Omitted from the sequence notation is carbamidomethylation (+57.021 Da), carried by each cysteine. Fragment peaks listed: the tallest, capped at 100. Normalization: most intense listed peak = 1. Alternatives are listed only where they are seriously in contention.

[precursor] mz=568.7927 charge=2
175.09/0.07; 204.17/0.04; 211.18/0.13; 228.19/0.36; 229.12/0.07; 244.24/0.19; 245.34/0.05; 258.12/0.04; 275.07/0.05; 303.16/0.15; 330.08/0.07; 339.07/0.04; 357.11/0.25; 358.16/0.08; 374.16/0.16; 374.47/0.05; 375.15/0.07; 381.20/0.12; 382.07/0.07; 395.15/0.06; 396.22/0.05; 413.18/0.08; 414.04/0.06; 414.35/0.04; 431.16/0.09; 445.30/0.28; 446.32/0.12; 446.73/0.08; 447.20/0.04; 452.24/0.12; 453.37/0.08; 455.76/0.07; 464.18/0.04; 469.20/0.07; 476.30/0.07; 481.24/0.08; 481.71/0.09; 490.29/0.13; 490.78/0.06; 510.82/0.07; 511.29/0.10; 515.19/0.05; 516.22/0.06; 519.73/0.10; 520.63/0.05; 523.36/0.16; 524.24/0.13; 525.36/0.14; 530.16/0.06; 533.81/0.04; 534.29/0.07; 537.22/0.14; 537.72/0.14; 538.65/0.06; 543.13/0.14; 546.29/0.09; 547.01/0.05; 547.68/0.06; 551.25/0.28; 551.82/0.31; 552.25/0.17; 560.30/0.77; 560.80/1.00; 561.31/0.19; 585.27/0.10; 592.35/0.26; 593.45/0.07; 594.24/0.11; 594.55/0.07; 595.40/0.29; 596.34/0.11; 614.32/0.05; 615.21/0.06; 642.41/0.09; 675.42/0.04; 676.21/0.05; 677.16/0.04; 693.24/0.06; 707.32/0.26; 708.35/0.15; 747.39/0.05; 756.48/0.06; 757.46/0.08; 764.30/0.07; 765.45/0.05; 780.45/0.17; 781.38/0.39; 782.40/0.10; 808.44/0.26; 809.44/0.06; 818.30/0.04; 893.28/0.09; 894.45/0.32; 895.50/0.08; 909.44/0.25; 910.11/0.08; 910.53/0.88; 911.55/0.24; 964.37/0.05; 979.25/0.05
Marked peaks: 244.24: y2 | 381.20: y3 | 452.24: y4 | 523.36: y5 | 594.24: y6 | 780.45: y7 | 909.44: y8 | 228.19: b2 | 357.11: b3 | 614.32: b5 | 756.48: b7 | 211.18: b2-NH3 | 525.36: b4-H2O | 515.19: a4 | 358.16: b3 M+1
Potential peptides:
- VQEWAAAHPK (99%)
Modified residues: none
Formula: C52H77N15O14
Monoisotopic mass: 1135.5774 Da
Error: -5.8 ppm
Explained intensity: 17%
Bond coverage: 7 of 9
Protein: Glutathione transferase (AB1Y20_017366, A0AB34JK07)
Residues: 234-243
Taxon: Prymnesium parvum
Observed mass: 1135.571 Da
Residues the ladder does not order: V1-Q2, P9-K10

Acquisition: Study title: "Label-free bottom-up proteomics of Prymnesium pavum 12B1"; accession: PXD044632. Origin (species): Prymnesium parvum. Experimental condition: strain: 12B1; material: lyophilized cell pellet; extract: tryptic peptides (urea/SDS lysate). Peptides were generated by digestion with trypsin. MS/MS on Orbitrap Fusion, fragmentation by CID. MS2 resolution: low (0.5 m/z tolerance).